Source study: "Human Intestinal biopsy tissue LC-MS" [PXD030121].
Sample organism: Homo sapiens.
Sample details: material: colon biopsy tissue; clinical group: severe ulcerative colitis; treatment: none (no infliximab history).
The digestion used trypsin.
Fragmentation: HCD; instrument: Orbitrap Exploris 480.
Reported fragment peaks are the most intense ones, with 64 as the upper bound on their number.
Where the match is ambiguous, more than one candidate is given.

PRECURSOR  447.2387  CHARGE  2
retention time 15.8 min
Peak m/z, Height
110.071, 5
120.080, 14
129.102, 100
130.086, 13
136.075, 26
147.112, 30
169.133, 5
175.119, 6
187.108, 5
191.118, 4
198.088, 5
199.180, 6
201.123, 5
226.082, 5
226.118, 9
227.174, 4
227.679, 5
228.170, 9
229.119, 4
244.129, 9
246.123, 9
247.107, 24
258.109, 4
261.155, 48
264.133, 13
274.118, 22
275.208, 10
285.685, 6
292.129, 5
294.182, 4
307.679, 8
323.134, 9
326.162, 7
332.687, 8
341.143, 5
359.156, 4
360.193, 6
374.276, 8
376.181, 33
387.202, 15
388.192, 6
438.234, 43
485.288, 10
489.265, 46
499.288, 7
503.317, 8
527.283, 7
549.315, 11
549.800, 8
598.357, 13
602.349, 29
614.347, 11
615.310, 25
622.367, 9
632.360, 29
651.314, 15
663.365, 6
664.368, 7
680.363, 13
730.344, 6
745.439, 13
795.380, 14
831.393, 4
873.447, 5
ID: QYIIDNK
Reliability: high
Explained intensity: 56% | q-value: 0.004 | Taxon: Homo sapiens | Measured neutral mass: 892.463 Da | Residues the ladder does not order: Q1-Y2
Fragment assignments: [(129.10, "y1-18"), (261.16, "y2"), (489.27, "y4"), (438.23, "precursor-18^2"), (376.18, "y3"), (147.11, "y1"), (602.35, "y5"), (136.08, "imm. Y"), (615.31, "b5-18"), (274.12, "b2-18"), (387.20, "b3-18"), (264.13, "a2"), (130.09, "y1-17"), (244.13, "y2-17"), (199.18, "int. II-28"), (730.34, "b6-17"), (292.13, "b2"), (201.12, "int. ID-28"), (359.16, "y3-17"), (227.17, "int. II"), (229.12, "int. ID")]